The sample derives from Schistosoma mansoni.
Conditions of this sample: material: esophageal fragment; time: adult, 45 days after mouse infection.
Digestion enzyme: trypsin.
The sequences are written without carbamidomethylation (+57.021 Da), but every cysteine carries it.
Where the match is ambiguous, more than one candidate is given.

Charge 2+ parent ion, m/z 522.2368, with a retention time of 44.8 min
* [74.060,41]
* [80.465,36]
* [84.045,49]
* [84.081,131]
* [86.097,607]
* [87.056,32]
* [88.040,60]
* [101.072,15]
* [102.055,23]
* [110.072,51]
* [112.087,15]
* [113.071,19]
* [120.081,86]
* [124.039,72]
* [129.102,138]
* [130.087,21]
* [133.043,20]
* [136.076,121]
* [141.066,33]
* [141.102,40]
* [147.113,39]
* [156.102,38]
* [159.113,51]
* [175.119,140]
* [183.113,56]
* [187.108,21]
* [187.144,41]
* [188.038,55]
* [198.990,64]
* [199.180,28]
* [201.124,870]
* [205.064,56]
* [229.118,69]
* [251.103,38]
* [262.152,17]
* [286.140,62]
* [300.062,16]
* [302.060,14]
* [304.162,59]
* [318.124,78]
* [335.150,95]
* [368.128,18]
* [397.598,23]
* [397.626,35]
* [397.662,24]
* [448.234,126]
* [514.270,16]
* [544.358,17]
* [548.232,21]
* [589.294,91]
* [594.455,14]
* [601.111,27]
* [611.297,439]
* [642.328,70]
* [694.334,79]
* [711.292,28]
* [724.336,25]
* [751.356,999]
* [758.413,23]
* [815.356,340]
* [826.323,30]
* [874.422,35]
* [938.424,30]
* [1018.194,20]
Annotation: 175.119 (y1) | 335.150 (y2) | 448.234 (y3) | 611.297 (y4) | 815.356 (y6) | 229.118 (b2) | 286.140 (b3) | 318.124 (y2-17) | 694.334 (y5-64) | 751.356 (y6-64) | 88.040 (a1) | 201.124 (a2) | 205.064 (GM(+15.99) internal) | 368.128 (GM(+15.99)Y internal) | 86.097 (immonium L/I) | 112.087 (immonium R-17) | 133.043 (immonium C(cam)) | 136.076 (immonium Y)
Candidate sequences:
1. DIGM(+15.99)YICR (confidence 99%)
Explained intensity: 69%
Bonds covered: 6 of 7